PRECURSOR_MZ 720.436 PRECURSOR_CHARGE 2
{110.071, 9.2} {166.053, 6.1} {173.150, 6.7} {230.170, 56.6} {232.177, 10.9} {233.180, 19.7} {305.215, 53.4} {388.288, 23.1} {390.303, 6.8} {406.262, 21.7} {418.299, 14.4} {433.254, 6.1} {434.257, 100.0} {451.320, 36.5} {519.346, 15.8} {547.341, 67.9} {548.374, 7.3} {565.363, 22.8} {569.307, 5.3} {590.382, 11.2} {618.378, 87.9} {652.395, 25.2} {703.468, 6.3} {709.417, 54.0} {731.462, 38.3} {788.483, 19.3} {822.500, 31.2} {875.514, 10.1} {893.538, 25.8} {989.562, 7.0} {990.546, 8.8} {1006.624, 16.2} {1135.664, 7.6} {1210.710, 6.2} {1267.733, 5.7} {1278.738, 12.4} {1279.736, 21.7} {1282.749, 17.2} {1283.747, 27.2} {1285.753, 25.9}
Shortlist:
1) (+304.21)-ELALGSNK(+304.21) (confidence 99%)
Bond coverage: 7 of 7
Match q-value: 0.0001
Protein: Ribonuclease inhibitor (RNH1, P13489)
Position in protein: 231-238
Taxon: Homo sapiens
Neutral mass: 1438.857 Da
Fragment matches:
{110.071, 9.2} [?] {166.053, 6.1} [?] {173.150, 6.7} [?] {230.170, 56.6} [?] {232.177, 10.9} [?] {233.180, 19.7} [?] {305.215, 53.4} [tag ion] {388.288, 23.1} [?] {390.303, 6.8} [?] {406.262, 21.7} [a1] {418.299, 14.4} [?] {433.254, 6.1} [?] {434.257, 100.0} [b1] {451.320, 36.5} [y1] {519.346, 15.8} [a2] {547.341, 67.9} [b2] {548.374, 7.3} [?] {565.363, 22.8} [y2] {569.307, 5.3} [?] {590.382, 11.2} [a3] {618.378, 87.9} [b3] {652.395, 25.2} [y3] {703.468, 6.3} [a4] {709.417, 54.0} [y4] {731.462, 38.3} [b4] {788.483, 19.3} [b5] {822.500, 31.2} [y5] {875.514, 10.1} [b6] {893.538, 25.8} [y6] {989.562, 7.0} [b7] {990.546, 8.8} [?] {1006.624, 16.2} [y7] {1135.664, 7.6} [?] {1210.710, 6.2} [?] {1267.733, 5.7} [?] {1278.738, 12.4} [?] {1279.736, 21.7} [?] {1282.749, 17.2} [?] {1283.747, 27.2} [?] {1285.753, 25.9} [?]

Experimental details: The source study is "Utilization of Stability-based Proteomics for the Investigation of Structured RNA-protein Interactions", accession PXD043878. Sample species: Homo sapiens. Conditions of this sample: strain: LNCaP; material: nuclear lysate. The digest was prepared with trypsin. Peptides were fragmented with HCD and the spectra were recorded on Orbitrap Exploris 480.